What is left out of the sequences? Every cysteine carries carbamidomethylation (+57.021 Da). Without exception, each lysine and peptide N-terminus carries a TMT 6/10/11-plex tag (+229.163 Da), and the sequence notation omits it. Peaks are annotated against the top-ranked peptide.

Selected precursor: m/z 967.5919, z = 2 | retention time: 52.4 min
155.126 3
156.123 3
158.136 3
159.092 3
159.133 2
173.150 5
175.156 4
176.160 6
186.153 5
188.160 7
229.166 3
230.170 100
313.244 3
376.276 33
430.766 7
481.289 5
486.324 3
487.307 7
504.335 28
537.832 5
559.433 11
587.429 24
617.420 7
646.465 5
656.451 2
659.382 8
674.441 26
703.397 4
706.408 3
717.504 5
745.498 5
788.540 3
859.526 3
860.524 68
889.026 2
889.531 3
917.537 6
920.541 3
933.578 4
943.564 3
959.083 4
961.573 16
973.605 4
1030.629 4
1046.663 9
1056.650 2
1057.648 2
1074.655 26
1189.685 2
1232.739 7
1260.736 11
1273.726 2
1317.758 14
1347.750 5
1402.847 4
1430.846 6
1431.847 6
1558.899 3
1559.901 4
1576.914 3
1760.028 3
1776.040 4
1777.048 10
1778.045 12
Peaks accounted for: 159.09 = W immonium | 230.17 = whole tag | 376.28 = y1 | 430.77 = y5++ | 481.29 = b5++ | 486.32 = y2-H2O | 487.31 = y6++ | 504.34 = y2 | 537.83 = b6++ | 559.43 = a1 | 587.43 = b1 | 617.42 = y3 | 646.47 = a2 | 656.45 = b2-H2O | 659.38 = b8++ | 674.44 = y4 | 717.50 = a3 | 745.50 = b3 | 860.52 = b4 | 933.58 = a5 | 943.56 = b5-H2O | 959.08 = precursor-NH3++ | 961.57 = b5 | 973.61 = y6 | 1046.66 = a6 | 1056.65 = b6-H2O | 1057.65 = b6-H2O iso1 | 1074.66 = b6 | 1189.69 = y8 | 1232.74 = a7 | 1260.74 = b7 | 1317.76 = b8 | 1347.75 = y10 | 1402.85 = a9 | 1430.85 = b9 | 1431.85 = b9 iso1 | 1558.90 = b10 | 1559.90 = b10 iso1
Candidates, best first:
- KSADTLWGIQK (prob. 0.99)
Modified residues: only the fixed ones
Chemical formula: C80[13C]12H151N18[15N]3O23
Monoisotopic mass: 1933.1605 Da
Precursor mass error: +4.5 ppm
Matched intensity: 82%
Cleavages seen: 9 of 10
Organism: Mus musculus
Order taken from the database: S2-A3

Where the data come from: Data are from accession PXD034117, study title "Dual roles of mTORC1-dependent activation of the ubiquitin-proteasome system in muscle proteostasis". Organism: Mus musculus. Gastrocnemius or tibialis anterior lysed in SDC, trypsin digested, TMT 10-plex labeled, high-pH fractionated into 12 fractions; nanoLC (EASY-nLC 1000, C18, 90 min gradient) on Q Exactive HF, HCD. Sample details: material: skeletal muscle. Protease for the digest: trypsin. Acquired on Q Exactive HF.